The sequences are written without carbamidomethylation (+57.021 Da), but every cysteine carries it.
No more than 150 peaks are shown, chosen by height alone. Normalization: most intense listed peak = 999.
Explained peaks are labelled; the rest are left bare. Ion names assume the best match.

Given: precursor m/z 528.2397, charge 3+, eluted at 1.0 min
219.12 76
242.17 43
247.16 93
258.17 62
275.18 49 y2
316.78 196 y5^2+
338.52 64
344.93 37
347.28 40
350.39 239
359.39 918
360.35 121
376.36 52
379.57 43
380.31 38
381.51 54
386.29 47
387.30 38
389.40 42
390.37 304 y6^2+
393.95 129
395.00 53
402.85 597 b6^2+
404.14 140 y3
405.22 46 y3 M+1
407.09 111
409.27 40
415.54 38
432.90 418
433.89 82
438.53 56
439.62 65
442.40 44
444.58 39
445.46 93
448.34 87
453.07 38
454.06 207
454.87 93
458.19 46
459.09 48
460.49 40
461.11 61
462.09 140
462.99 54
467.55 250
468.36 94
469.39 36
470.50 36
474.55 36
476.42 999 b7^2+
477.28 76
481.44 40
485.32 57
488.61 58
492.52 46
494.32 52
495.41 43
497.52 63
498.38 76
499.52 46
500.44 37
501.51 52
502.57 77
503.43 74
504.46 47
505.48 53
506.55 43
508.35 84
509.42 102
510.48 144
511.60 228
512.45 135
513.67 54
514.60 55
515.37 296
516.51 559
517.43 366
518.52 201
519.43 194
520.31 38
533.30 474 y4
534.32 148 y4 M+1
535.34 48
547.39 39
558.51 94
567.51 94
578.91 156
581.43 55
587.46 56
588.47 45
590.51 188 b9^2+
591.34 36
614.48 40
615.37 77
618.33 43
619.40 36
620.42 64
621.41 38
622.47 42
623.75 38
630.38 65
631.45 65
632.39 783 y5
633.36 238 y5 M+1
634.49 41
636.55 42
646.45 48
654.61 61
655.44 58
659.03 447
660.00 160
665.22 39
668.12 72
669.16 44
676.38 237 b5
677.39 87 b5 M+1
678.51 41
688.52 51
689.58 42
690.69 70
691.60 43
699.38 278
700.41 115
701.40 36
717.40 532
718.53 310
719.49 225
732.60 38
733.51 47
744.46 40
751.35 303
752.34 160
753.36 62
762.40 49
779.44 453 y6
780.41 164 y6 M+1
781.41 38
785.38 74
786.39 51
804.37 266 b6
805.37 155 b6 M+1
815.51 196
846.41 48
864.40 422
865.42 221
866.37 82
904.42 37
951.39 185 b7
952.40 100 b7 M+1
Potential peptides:
1. FHDFEQFVEEQK (0.99)
Chemical formula: C73H99N17O23; Theoretical neutral mass: 1581.7100 Da; Explained intensity: 30%; Backbone bonds with an ion: 6 of 11; Precursor neutral mass: 1581.697 Da; Order taken from the database: F1-E5, Q11-K12

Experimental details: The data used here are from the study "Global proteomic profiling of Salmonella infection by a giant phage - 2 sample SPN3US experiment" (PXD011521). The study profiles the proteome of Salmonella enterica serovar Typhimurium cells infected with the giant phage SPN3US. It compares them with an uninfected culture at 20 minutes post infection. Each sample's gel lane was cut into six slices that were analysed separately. The proteins had been digested by trypsin. Instrument | LTQ Orbitrap Velos. Fragment tolerance: 0.5 m/z.